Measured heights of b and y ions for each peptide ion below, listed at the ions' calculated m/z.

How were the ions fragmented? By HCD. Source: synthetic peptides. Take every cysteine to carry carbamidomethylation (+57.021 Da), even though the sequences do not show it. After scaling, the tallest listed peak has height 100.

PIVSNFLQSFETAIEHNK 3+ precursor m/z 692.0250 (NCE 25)
> 211.144|46% (b2)
> 261.156|25% (y2)
> 310.213|16% (b3)
> 397.245|3% (b4)
> 398.215|4% (y3)
> 406.717|5% (y7²⁺)
> 511.287|6% (b5)
> 527.257|12% (y4)
> 588.288|4% (y10²⁺)
> 640.341|10% (y5)
> 658.356|14% (b6)
> 708.859|11% (y12²⁺)
> 711.378|9% (y6)
> 771.440|10% (b7)
> 782.394|7% (y13²⁺)
> 812.426|22% (y7)
> 839.415|6% (y14²⁺)
> 882.931|35% (y15²⁺)
> 899.499|6% (b8)
> 932.465|100% (y16²⁺)
> 941.469|12% (y8)
> 989.007|8% (y17²⁺)
> 1088.537|6% (y9)
> 1175.569|12% (y10)

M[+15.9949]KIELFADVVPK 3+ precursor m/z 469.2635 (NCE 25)
> 147.113|6% (y1)
> 244.166|71% (y2)
> 276.138|4% (b2)
> 314.687|7% (y6²⁺)
> 316.178|4% (b5²⁺)
> 343.234|20% (y3)
> 388.221|21% (y7²⁺)
> 389.222|4% (b3)
> 389.712|12% (b6²⁺)
> 442.302|23% (y4)
> 482.744|7% (b8²⁺)
> 518.264|32% (b4)
> 532.278|3% (b9²⁺)
> 557.329|59% (y5)
> 628.366|100% (y6)
> 631.348|79% (b5)
> 775.435|26% (y7)
> 778.417|26% (b6)
> 964.481|5% (b8)

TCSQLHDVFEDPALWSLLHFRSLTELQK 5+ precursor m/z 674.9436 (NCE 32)
> 147.113|15% (y1)
> 259.153|1% (y4²⁺)
> 262.086|31% (b2)
> 275.171|13% (y2)
> 349.118|2% (b3)
> 364.163|3% (b6²⁺)
> 388.255|11% (y3)
> 420.235|4% (y10³⁺)
> 421.677|11% (b7²⁺)
> 457.930|2% (y11³⁺)
> 471.211|9% (b8²⁺)
> 487.785|1% (y8²⁺)
> 495.624|3% (y12³⁺)
> 517.298|5% (y4)
> 524.635|5% (y13³⁺)
> 544.745|7% (b9²⁺)
> 561.319|6% (y9²⁺)
> 586.661|21% (y14³⁺)
> 590.260|3% (b5)
> 609.266|9% (b10²⁺)
> 618.346|8% (y5)
> 624.356|8% (y15³⁺)
> 629.849|30% (y10²⁺)
> 666.780|68% (b11²⁺)
> 680.386|15% (y17³⁺)
> 686.391|35% (y11²⁺)
> 715.306|12% (b12²⁺)
> 727.319|3% (b6)
> 742.933|30% (y12²⁺)
> 750.825|18% (b13²⁺)
> 786.449|100% (y13²⁺)
> 818.462|4% (y7)
> 842.346|6% (b7)
> 879.489|99% (y14²⁺)
> 936.031|29% (y15²⁺)
> 941.415|15% (b8)
> 971.549|7% (y16²⁺)
> 1020.075|10% (y17²⁺)
> 1077.589|2% (y18²⁺)
> 1088.483|6% (b9)
> 1121.631|4% (y9)
> 1217.526|6% (b10)
> 1258.690|4% (y10)
> 1332.552|15% (b11)
> 1484.858|2% (y12)
> 1500.642|2% (b13)

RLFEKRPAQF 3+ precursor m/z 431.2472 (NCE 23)
> 166.086|54% (y1)
> 209.134|1% (b3²⁺)
> 270.192|5% (b2)
> 273.655|2% (b4²⁺)
> 294.145|2% (y2)
> 337.703|1% (b5²⁺)
> 373.719|16% (y6²⁺)
> 415.753|15% (b6²⁺)
> 417.261|7% (b3)
> 438.240|1% (y7²⁺)
> 462.235|3% (y4)
> 464.280|1% (b7²⁺)
> 499.798|13% (b8²⁺)
> 546.303|10% (b4)
> 563.828|100% (b9²⁺)
> 618.336|1% (y5)
> 674.398|1% (b5)
> 746.431|1% (y6)
> 875.473|1% (y7)